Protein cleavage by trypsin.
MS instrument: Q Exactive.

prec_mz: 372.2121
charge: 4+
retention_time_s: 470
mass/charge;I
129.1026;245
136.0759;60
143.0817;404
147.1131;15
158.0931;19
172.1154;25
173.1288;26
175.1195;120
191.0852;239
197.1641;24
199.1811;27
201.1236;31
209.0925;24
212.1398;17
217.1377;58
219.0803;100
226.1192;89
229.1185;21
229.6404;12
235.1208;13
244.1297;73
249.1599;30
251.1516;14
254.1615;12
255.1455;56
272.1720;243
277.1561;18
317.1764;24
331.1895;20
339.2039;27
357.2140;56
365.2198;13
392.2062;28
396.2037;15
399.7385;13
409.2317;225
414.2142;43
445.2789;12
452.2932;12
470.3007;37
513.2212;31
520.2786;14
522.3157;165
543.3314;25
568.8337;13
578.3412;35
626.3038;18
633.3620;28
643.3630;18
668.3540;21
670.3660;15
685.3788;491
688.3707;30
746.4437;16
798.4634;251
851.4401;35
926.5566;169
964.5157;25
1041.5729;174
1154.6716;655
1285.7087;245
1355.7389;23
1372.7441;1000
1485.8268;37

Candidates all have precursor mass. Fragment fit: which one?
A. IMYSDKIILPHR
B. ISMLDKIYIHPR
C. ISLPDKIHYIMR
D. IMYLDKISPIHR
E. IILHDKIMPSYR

Answer: B, ISMLDKIYIHPR. How many b and y ions match? 6 for A, 15 for B, 5 for C, 4 for D and 2 for E.

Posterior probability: 99%
Ion assignments: 175.1195 (y_1), 272.1720 (y_2), 409.2317 (y_3), 522.3157 (y_4), 685.3788 (y_5), 798.4634 (y_6), 399.7385 (y_6²⁺), 926.5566 (y_7), 1154.6716 (y_9), 1285.7087 (y_10), 643.3630 (y_10²⁺), 1372.7441 (y_11), 201.1236 (b_2), 688.3707 (b_6), 964.5157 (b_8), 158.0931 (y_1-NH3), 254.1615 (y_2-H2O), 255.1455 (y_2-NH3), 392.2062 (y_3-NH3), 668.3540 (y_5-NH3), 568.8337 (y_9-H2O²⁺), 670.3660 (b_6-H2O), 173.1288 (a_2), 1485.8268 (precursor), 191.0852 (internal SM-CO), 219.0803 (internal SM), 229.1185 (internal LD), 235.1208 (internal HP), 244.1297 (internal DK), 249.1599 (internal IY-CO), 251.1516 (internal IH), 277.1561 (internal IY), 357.2140 (internal LDK), 414.2142 (internal YIH), 470.3007 (internal LDKI), 520.2786 (internal DKIY), 136.0759 (imm. Y)